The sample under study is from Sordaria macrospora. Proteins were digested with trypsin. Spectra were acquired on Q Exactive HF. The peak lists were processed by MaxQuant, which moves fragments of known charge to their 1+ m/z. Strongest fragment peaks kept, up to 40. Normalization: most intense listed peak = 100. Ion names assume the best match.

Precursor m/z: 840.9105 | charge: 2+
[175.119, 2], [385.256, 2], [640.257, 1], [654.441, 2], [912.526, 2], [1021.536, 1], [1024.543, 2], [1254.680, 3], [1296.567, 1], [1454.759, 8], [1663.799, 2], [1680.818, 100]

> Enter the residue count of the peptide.
The peptide has 14 residues.

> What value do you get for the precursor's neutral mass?
Using (m/z − 1.00728) × 2, the mass is 1679.806 Da.

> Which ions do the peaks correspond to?
| m/z | ion |
|---|---|
| 175.119 | y1 |
| 385.256 | y3 |
| 654.441 | y5 |
| 912.526 | y7 |
| 1254.680 | y10 |
| 1454.759 | y12 |
| 640.257 | b6 |
| 1296.567 | b11 |
| 1024.543 | y8-NH3 |
| 1680.818 | prec |

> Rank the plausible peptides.
[-17.0265]-QDAENVEEELRPLR (confidence 0.99)

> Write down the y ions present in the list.
y1, y3, y5, y7, y10 and y12.

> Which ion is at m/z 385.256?
m/z 385.256 is labelled y3, which refers to the last 3 residues (PLR), charge 1+.

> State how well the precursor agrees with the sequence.
By calculation the m/z is 840.9130, which means an error of -3.0 ppm.